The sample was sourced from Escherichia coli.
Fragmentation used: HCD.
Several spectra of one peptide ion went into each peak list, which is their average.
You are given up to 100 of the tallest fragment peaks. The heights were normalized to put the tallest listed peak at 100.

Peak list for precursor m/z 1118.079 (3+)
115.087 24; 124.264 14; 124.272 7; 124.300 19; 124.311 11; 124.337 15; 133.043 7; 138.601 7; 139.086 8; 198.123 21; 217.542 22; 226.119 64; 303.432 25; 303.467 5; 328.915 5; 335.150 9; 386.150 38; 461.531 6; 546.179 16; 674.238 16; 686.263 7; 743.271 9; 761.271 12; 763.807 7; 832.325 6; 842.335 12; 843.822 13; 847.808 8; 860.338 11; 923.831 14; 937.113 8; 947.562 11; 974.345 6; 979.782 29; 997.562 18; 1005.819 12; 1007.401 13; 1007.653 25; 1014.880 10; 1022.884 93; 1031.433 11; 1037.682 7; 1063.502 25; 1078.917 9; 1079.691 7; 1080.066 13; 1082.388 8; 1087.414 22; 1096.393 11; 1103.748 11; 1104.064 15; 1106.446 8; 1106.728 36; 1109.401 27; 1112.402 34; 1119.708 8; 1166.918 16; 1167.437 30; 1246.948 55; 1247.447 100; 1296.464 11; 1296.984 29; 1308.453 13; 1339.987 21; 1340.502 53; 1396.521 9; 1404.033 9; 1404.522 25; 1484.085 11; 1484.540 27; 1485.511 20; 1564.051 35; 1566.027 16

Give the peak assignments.
133.043 [immonium C(cam)]; 198.123 [a2]; 226.119 [b2]; 335.150 [y2]; 386.150 [b3]; 546.179 [b4]; 674.238 [b5]; 743.271 [b6-H2O]; 761.271 [b6]; 763.807 [y11 2+]; 842.335 [b7-H2O]; 843.822 [y12 2+]; 860.338 [b7]; 923.831 [y13 2+]; 974.345 [y14 2+]; 1022.884 [y15 2+]; 1112.402 [p-NH3 3+]; 1166.918 [y17 2+]; 1167.437 [y17 2+ isotope]; 1246.948 [y18 2+]; 1247.447 [y18 2+ isotope]; 1296.464 [y19 2+]; 1296.984 [y19 2+ isotope]; 1308.453 [b10]; 1339.987 [y20 2+]; 1340.502 [y20 2+ isotope]; 1404.033 [y21 2+]; 1404.522 [y21 2+ isotope]; 1564.051 [y23 2+]

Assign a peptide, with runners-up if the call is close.
  PQC(+57.02)C(+57.02)QSVC(+57.02)C(+57.02)QPTC(+57.02)C(+57.02)RPQC(+57.02)C(+57.02)QTTC(+57.02)C(+57.02)R, 99%

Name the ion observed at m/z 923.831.
m/z 923.831 corresponds to y13 2+, i.e. the last 13 residues (CCRPQCCQTTCCR), charge 2+.

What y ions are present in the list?
y2, y11, y12, y13, y14, y15, y17, y18, y19, y20, y21 and y23.